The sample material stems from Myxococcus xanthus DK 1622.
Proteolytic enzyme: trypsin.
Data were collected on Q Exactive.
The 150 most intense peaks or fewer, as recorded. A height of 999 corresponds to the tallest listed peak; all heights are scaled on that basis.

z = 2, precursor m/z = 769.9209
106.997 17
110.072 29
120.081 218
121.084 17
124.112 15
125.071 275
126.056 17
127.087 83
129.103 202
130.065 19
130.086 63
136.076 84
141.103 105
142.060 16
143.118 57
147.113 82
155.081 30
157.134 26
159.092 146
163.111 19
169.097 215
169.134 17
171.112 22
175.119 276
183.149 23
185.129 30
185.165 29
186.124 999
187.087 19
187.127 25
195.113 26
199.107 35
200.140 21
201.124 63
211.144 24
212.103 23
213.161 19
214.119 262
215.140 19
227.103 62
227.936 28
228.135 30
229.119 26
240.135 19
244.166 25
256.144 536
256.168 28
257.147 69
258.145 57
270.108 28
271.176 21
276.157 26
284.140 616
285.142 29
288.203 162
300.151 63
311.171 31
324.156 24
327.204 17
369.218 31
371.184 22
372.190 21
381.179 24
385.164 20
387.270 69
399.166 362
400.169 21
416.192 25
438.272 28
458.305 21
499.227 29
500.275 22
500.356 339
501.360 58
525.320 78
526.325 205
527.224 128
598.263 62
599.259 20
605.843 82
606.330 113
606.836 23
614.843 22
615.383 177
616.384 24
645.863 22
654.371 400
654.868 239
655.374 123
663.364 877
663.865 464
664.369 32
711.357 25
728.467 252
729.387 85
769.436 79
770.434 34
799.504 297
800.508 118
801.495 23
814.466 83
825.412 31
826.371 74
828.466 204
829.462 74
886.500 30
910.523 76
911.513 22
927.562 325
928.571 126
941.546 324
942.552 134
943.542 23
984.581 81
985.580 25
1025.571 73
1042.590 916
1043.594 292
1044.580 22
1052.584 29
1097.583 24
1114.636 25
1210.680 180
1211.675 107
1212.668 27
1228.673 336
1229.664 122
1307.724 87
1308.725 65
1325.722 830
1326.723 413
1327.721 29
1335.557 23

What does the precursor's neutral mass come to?
1537.827 Da [(m/z − 1.00728) × 2].

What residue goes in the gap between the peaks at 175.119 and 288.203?
Difference 113.084, in line with leucine or isoleucine (L/I) (residue mass 113.084).

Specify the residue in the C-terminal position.
Arginine (R)

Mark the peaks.
175.119,y1
288.203,y2
387.270,y3
500.356,y4
615.383,y5
728.467,y6
799.504,y7
927.562,y8
1042.590,y9
1228.673,y10
614.843,y10++
1325.722,y11
663.364,y11++
214.119,b2
311.171,b3
271.176,y2-NH3
1025.571,y9-NH3
606.330,y10-NH3++
186.124,a2
157.134,internal-AL-CO
185.129,internal-AL
185.165,internal-LV-CO
201.124,internal-LD-CO
213.161,internal-LV
229.119,internal-LD
256.144,internal-PW-CO
284.140,internal-PW
399.166,internal-PWD
527.224,internal-PWDQ
598.263,internal-PWDQA
159.092,W immonium
187.127,a2 isotope
257.147,internal-PW-CO isotope
285.142,internal-PW isotope
400.169,internal-PWD isotope
501.360,y4 isotope
606.836,y10-NH3++ isotope
616.384,y5 isotope
663.865,y11++ isotope
664.369,y11++ 2nd isotope
800.508,y7 isotope
928.571,y8 isotope
1043.594,y9 isotope
1326.723,y11 isotope
1327.721,y11 2nd isotope

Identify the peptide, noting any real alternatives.
1. NVPWDQALDLVLR, probability 0.99

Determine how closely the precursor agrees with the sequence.
The calculated m/z comes out at 769.9199, for an error of +1.3 ppm.